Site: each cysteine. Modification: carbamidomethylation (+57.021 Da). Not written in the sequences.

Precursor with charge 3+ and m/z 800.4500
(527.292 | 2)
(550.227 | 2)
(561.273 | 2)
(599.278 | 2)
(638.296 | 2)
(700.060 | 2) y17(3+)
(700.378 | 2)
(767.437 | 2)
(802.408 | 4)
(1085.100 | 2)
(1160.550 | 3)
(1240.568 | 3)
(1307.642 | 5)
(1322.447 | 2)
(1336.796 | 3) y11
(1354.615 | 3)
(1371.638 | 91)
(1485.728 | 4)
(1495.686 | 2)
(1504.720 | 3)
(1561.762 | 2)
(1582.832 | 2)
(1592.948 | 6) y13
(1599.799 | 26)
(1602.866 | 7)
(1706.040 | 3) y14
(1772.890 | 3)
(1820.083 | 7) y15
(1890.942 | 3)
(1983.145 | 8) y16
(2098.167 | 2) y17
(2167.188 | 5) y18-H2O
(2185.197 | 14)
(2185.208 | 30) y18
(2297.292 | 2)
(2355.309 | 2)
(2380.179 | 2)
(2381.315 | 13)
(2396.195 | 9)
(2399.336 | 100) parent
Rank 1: TLSDYNIQKESTLHLVLRLR - good
PTMs: none; Formula: C106H179N31O32; Calculated monoisotopic mass: 2398.3332 Da; Cleavages seen: 7 of 19; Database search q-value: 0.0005

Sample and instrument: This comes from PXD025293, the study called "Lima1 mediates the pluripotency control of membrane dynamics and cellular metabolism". The sample analysed here came from Mus musculus. Sample details: treatment: proximity-dependent biotinylation of Lima1 interactors; extract: anti-biotin antibody enrichment of biotinylated peptides. Enzyme used for proteolysis: trypsin. The data come from timsTOF Pro. Fragment m/z values are singly charged equivalents where a charge could be assigned, and as recorded otherwise.